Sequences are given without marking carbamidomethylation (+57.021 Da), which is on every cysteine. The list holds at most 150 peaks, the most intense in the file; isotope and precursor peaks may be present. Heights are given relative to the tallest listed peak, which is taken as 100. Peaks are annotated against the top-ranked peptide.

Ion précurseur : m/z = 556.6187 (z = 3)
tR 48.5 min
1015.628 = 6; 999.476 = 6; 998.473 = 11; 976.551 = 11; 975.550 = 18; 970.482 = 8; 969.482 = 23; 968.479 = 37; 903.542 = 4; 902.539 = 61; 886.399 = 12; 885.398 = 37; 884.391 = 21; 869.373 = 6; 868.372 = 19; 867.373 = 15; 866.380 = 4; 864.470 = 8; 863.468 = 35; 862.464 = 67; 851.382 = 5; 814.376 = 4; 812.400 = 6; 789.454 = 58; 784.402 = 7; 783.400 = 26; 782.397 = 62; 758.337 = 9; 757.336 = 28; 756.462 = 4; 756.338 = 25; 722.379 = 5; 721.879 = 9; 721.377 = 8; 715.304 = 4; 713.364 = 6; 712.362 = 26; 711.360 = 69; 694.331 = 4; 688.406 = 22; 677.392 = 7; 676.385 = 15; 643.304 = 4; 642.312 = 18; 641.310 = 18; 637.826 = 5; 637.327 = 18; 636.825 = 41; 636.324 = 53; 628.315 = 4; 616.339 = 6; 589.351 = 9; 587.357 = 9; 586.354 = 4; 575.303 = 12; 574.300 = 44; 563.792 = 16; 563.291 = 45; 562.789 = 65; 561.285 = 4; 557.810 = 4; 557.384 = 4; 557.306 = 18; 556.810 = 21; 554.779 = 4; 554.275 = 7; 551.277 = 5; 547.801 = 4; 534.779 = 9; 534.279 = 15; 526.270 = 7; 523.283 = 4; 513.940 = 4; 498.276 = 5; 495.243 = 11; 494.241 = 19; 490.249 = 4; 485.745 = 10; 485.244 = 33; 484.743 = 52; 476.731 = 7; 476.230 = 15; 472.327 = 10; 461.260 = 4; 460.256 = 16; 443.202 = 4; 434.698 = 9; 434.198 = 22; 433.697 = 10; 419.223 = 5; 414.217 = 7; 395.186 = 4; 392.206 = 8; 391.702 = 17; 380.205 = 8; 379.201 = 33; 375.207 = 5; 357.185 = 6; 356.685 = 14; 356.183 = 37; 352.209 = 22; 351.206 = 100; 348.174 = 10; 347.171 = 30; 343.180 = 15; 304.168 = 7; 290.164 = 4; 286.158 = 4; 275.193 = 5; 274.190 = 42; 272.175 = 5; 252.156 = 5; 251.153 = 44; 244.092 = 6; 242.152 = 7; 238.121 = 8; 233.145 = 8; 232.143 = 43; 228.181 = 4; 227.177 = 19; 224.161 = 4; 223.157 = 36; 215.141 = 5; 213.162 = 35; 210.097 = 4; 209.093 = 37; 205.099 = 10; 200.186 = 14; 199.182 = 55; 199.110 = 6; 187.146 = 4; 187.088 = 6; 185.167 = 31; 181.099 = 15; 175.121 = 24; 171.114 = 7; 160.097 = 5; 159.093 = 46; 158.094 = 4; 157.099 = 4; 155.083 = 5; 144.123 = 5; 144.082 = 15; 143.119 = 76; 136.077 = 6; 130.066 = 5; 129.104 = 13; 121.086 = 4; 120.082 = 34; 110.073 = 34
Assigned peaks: 175.121 (y1 +R), 274.190 (y2 +V), 460.256 (y4 +GE), 574.300 (y5 +N), 711.360 (y6 +H), 356.183 (y6++), 782.397 (y7 +A), 391.702 (y7++), 968.479 (y8 +W), 484.743 (y8++), 534.279 (y9++ +V), 562.789 (y10++ +G), 636.324 (y11++ +F), 721.377 (y13++ +GL), 158.094 (y1-NH3), 694.331 (y6-NH3), 476.230 (y8-NH3++), 554.275 (y10-NH3++), 209.093 (b2-H2O), 379.201 (b4-H2O), 526.270 (b5-H2O), 199.110 (a2), 304.168 (int FGV), 343.180 (int GVW), 375.207 (int GLFG), 395.186 (int WAH), 414.217 (int GVWA), 490.249 (int FGVW), 110.073 (imm(H)), 120.082 (imm(F)), 159.093 (imm(W)), 121.086 (imm(F) M+1), 160.097 (imm(W) M+1), 210.097 (b2-H2O M+1), 275.193 (y2 M+1), 356.685 (y6++ M+1), 357.185 (y6++ M+2), 380.205 (b4-H2O M+1), 392.206 (y7++ M+1), 461.260 (y4 M+1), 476.731 (y8-NH3++ M+1), 485.244 (y8++ M+1), 485.745 (y8++ M+2), 534.779 (y9++ M+1), 554.779 (y10-NH3++ M+1), 563.291 (y10++ M+1), 563.792 (y10++ M+2), 575.303 (y5 M+1), 636.825 (y11++ M+1), 637.327 (y11++ M+2), 637.826 (y11++ M+3), 712.362 (y6 M+1), 713.364 (y6 M+2), 721.879 (y13++ M+1), 722.379 (y13++ M+2), 783.400 (y7 M+1), 784.402 (y7 M+2), 969.482 (y8 M+1), 970.482 (y8 M+2)
Candidates:
#1 EPGLFGVWAHNGEVR (0.99)
Elemental formula: C76H110N22O21
Explained intensity: 45%

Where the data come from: Material from Homo sapiens was analysed. The technique used to fragment the peptides was HCD.